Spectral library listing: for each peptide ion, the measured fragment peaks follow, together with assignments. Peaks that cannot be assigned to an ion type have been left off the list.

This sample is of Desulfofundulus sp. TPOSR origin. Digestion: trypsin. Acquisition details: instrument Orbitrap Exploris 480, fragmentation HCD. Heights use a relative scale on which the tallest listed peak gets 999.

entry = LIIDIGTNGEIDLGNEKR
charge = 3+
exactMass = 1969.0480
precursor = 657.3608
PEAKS
(102.0555) 189 imm. E
(175.1203) 183 y1
(199.1815) 999 a2
(201.1253) 238 internal ID-CO
(227.1773) 664 b2
(229.1206) 192 internal ID
(286.1418) 160 internal DIG
(303.2164) 199 y2
(455.2900) 185 b4
(603.3229) 205 y5
(701.8547) 608 y13^2
(716.4099) 399 y6
(758.4050) 180 y14^2
(815.9136) 456 y15^2
(831.4416) 386 y7
(872.4595) 467 y16^2
(944.5141) 256 y8
(1130.5902) 193 y10
Probability: 99%

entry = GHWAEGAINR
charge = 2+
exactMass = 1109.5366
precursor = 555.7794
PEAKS
(102.0551) 47 imm. E
(110.0718) 74 imm. H
(167.0936) 264 a2
(175.1192) 90 y1
(177.0785) 28 b2-H2O
(187.0730) 32 internal EG
(195.0886) 985 b2
(381.1688) 259 b3
(452.2098) 65 b4
(530.3075) 225 y5
(659.3491) 212 y6
(730.3870) 645 y7
(899.4420) 67 y8-NH3
(916.4678) 999 y8
Probability: 99%

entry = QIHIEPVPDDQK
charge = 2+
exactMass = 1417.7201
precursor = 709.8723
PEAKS
(101.0715) 61 a1
(110.0718) 245 imm. H
(129.1026) 374 y1-H2O
(147.1134) 163 y1
(197.1291) 78 internal PV
(214.1563) 182 a2
(223.1557) 101 internal IH-CO
(224.1403) 71 b2-H2O
(251.1518) 165 internal IH
(257.1621) 128 y2-H2O
(258.1463) 280 y2-NH3
(275.1726) 195 y2
(328.1134) 122 internal PDD
(361.2000) 142 b3-H2O
(362.1841) 288 b3-NH3
(379.2118) 396 b3
(380.1960) 110 internal HIE
(390.2011) 133 y3
(456.1740) 146 internal PDDQ
(474.2838) 61 b4-H2O
(475.2686) 207 b4-NH3
(585.2571) 106 y5-NH3
(589.2984) 516 y10^2
(602.2802) 999 y5
(604.3127) 355 b5-NH3
(621.3359) 196 b5
(700.8646) 418 prec-H2O^2
(701.3612) 613 prec-NH3^2
(798.4034) 644 y7
(817.4624) 172 b7
(909.4325) 231 y8-H2O
(927.4479) 380 y8
(1040.5297) 260 y9
(1177.5903) 235 y10
Probability: 99%